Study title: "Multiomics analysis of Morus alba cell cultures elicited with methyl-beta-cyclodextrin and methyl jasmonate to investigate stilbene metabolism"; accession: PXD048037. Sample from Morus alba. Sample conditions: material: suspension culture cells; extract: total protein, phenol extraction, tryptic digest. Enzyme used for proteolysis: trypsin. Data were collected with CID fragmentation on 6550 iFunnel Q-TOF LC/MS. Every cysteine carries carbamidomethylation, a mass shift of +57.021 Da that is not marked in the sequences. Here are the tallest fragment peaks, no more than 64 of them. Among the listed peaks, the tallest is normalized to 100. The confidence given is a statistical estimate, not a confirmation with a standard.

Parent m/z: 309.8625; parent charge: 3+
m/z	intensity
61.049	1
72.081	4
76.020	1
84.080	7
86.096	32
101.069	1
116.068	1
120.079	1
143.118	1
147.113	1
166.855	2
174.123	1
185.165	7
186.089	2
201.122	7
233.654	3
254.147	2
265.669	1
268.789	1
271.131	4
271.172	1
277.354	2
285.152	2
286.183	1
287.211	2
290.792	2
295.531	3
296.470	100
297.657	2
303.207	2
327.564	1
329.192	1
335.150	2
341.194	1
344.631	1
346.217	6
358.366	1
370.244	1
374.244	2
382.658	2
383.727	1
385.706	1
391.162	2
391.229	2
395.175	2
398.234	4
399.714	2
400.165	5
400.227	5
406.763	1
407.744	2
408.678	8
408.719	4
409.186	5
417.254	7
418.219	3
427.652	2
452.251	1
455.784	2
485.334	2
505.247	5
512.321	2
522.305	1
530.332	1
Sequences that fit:
#1 LVGQIAK(+43.01)R (30%)
#2 another sequence or form (70%)
Precursor neutral mass: 926.566 Da
Labelled peaks:
y2	346.217
y3	417.254
y4	530.332
y4++	265.669
y7++	407.744
b4	398.234
y2-NH3	329.192
y3-NH3	400.227
y4-H2O	512.321
a2	185.165
int. VGQ	285.152
Imm-V	72.081
Imm-L/I	86.096
Imm-Q	101.069